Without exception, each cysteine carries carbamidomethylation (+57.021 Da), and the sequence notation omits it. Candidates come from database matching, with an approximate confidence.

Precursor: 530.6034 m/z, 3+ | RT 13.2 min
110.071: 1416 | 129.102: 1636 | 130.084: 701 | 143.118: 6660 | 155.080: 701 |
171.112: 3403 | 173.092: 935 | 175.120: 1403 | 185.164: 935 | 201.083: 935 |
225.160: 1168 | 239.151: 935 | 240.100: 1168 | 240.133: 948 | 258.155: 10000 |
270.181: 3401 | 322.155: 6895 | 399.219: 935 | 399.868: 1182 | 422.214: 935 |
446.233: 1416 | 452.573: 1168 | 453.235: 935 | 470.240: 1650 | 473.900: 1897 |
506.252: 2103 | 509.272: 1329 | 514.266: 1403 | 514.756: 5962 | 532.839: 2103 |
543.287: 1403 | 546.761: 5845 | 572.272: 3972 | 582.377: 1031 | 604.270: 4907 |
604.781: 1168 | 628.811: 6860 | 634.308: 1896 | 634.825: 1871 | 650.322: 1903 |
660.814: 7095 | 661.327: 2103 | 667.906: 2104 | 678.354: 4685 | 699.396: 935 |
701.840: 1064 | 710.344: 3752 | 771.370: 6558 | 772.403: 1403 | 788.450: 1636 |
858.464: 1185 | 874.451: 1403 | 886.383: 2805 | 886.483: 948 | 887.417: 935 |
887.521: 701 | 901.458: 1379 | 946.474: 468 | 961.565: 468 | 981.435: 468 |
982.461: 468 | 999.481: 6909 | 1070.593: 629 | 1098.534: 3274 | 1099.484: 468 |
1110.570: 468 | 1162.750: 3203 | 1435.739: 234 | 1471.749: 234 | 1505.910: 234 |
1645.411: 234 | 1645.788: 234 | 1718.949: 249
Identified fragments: 175.12 y1, 322.16 y2, 546.76 y9²⁺, 604.27 y10²⁺, 660.81 y11²⁺, 710.34 y12²⁺, 473.90 y12³⁺, 171.11 b2, 270.18 b3, 634.83 b12²⁺, 258.16 y2-CH4SO, 514.76 y9-CH4SO²⁺, 572.27 y10-CH4SO²⁺, 628.81 y11-CH4SO²⁺, 678.35 y12-CH4SO²⁺, 701.84 y12-NH3²⁺, 143.12 a2, 509.27 precursor-CH4SO³⁺, 110.07 Imm-H
Top hit: GLVLDHGARHPDM(+15.99)R (0.90)
PTMs: oxidation on M13
Chemical formula: C66H108N24O20S
Bonds covered: 6 of 13

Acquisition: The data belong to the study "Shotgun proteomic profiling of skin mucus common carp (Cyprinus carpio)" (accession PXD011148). Sample origin: Cyprinus carpio. For digestion, trypsin was used. Acquired on TripleTOF 5600.